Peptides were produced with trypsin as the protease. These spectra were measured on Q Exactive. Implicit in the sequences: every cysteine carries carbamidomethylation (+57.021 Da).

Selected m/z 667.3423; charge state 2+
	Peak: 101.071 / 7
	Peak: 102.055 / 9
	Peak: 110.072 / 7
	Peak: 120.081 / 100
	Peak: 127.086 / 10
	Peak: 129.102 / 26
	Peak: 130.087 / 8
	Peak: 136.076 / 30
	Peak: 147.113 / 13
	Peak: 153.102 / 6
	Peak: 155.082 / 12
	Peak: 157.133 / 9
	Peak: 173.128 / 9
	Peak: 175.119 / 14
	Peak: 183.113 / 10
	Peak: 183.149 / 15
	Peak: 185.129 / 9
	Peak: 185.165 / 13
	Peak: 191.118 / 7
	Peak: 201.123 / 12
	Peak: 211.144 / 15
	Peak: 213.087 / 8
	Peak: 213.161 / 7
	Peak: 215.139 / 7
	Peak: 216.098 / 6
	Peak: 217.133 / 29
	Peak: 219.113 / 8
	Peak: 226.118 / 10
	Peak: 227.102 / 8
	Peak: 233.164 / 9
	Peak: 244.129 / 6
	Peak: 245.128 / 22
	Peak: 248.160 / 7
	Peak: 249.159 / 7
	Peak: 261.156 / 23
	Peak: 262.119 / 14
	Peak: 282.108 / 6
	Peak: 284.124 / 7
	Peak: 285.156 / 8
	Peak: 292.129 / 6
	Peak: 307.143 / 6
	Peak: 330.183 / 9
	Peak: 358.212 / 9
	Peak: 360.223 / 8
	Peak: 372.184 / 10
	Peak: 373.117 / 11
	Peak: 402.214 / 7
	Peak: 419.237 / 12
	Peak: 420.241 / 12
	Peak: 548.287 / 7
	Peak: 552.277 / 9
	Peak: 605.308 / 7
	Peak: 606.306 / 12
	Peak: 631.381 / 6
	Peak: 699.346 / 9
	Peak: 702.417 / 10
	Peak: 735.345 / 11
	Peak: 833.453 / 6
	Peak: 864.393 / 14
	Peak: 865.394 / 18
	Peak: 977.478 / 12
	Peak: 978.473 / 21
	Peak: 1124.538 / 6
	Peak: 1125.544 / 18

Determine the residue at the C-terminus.
Arginine, i.e. R.

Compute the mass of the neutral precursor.
(m/z − 1.00728) × 2 = 1332.670 Da.

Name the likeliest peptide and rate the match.
LPFLEEGEPFR (0.99)

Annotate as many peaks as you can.
imm. E	102.06
imm. F	120.08
y1	175.12
a2	183.15
b2	211.14
internal-GEP	284.12
b3	358.21
y3-NH3	402.21
y3	419.24
y4	548.29
y5	605.31

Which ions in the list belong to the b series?
b2 and b3.

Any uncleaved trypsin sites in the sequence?
None were missed.